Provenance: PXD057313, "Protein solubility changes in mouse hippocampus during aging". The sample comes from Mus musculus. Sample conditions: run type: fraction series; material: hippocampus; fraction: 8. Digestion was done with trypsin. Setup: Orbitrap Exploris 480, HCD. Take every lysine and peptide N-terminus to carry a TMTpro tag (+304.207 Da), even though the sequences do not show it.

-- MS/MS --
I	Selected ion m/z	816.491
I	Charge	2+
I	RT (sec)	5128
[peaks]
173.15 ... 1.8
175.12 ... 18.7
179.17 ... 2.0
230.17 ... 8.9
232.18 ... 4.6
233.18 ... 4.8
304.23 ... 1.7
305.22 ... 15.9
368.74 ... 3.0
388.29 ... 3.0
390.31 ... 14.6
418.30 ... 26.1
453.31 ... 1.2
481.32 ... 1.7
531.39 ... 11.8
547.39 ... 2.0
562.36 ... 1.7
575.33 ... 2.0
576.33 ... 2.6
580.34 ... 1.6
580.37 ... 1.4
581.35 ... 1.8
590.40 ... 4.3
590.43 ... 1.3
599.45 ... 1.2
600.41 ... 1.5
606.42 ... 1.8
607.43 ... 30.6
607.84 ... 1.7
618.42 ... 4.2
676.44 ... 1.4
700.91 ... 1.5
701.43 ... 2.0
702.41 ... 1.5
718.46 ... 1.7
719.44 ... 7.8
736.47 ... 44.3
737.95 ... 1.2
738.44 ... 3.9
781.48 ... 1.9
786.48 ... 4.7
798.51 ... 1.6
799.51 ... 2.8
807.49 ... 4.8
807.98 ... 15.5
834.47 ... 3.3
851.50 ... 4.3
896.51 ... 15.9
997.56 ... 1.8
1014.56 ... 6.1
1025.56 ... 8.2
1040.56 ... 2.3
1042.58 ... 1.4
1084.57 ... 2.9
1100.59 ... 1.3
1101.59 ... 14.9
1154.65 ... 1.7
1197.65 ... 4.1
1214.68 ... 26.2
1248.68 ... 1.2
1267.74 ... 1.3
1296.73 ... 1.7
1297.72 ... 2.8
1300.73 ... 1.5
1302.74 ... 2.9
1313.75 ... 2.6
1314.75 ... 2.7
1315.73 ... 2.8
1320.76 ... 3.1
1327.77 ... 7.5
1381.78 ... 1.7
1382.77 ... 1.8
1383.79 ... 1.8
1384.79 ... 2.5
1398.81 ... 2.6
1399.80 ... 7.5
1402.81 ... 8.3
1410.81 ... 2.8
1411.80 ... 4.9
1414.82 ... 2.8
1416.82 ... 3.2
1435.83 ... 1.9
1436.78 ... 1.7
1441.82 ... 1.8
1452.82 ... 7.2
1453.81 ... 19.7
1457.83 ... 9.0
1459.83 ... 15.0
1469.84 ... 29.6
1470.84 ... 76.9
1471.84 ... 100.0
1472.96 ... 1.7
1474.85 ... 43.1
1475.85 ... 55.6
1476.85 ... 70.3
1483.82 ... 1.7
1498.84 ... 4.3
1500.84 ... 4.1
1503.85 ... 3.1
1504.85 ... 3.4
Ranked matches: {"ILSYDEKR": "99%"}
Chemical formula: C61[13C]14H124N14[15N]4O21
Share of listed intensity explained: 33%
Cleavages seen: 7 of 7
Order not shown by the fragments: none
Annotation: 175.12 = y1; 607.43 = y2; 736.47 = y3; 851.50 = y4; 1014.56 = y5; 1101.59 = y6; 1214.68 = y7; 607.84 = y7++; 418.30 = b1; 531.39 = b2; 618.42 = b3; 781.48 = b4; 896.51 = b5; 1025.56 = b6; 590.40 = y2-NH3; 718.46 = y3-H2O; 719.44 = y3-NH3; 834.47 = y4-NH3; 1084.57 = y6-NH3; 1197.65 = y7-NH3; 600.41 = b3-H2O; 390.31 = a1; 590.43 = a3; 997.56 = a6; 807.49 = precursor-H2O++; 807.98 = precursor-NH3++; 305.22 = whole tag